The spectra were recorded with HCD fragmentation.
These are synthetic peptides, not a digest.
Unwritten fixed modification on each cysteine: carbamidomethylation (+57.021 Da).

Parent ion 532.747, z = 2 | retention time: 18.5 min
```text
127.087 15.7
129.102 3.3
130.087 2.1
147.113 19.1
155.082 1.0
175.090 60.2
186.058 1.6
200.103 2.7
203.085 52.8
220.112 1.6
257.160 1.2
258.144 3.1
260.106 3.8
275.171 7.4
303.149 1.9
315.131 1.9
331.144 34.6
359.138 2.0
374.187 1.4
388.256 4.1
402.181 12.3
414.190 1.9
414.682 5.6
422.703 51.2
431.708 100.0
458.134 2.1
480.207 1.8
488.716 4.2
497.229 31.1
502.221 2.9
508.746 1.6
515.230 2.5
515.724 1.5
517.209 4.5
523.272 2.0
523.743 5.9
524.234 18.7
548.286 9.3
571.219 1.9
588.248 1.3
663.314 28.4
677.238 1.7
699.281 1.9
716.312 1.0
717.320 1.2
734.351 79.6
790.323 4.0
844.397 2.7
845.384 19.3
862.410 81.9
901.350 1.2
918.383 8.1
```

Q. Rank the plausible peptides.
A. AMQADCLQK (99%)

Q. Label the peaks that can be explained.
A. y1 147.113 | y2 275.171 | y3 388.256 | y4 548.286 | y5 663.314 | y6 734.351 | y7 862.410 | y7^2 431.708 | y8^2 497.229 | b2 203.085 | b3 331.144 | b4 402.181 | b5 517.209 | b6 677.238 | b7 790.323 | b8 918.383 | y1-H2O 129.102 | y1-NH3 130.087 | y2-H2O 257.160 | y2-NH3 258.144 | y6-NH3 717.320 | y7-H2O 844.397 | y7-NH3 845.384 | y7-H2O^2 422.703 | y8-NH3^2 488.716 | b8-NH3 901.350 | a2 175.090 | a3 303.149 | a4 374.187 | p-H2O^2 523.743 | p-NH3^2 524.234 | internal-QA 200.103 | internal-MQ 260.106 | internal-QAD 315.131

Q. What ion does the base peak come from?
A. You are looking at y7^2 at m/z 431.708, which corresponds to the last 7 residues (QADCLQK), charge 2+.

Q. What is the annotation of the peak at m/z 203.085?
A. The peak at m/z 203.085 comes from b2, that is, the first 2 residues (AM), charge 1+.